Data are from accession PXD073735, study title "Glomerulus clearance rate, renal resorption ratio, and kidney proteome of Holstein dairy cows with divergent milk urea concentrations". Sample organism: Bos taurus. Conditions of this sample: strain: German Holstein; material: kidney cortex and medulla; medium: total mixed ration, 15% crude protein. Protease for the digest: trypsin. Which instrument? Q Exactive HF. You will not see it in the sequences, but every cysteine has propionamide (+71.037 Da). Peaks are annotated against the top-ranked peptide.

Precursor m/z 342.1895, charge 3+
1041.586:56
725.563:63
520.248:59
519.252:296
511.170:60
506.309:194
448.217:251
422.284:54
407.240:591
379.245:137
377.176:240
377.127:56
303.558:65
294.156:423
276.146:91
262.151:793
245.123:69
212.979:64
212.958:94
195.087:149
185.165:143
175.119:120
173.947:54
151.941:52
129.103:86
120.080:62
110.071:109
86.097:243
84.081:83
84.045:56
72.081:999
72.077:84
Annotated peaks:
| m/z | ion |
|---|---|
| 175.119 | y1 +R |
| 262.151 | y2 +S |
| 377.176 | y3 +D |
| 448.217 | y4 +A |
| 519.252 | y5 +A |
| 195.087 | b2 +HG |
| 294.156 | b3 +V |
| 407.240 | b4 +I |
| 506.309 | b5 +V |
| 245.123 | y2-NH3 |
| 276.146 | b3-H2O |
| 379.245 | a4 |
| 72.081 | imm(V) |
| 86.097 | imm(L/I) |
| 110.071 | imm(H) |
Proposed peptide: HGVIVAADSR [99%]
Mods: none | Calculated monoisotopic mass: 1023.5461 Da | Precursor error: +0.5 ppm | Matched intensity: 80% | Bonds covered: 8 of 9 | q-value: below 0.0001 | From protein: Proteasome subunit beta type-5 (PSMB5, Q32KL2) | Residues: 69-78 | Protein's organism: Bos taurus | Order not fixed by the main ion series: H1-G2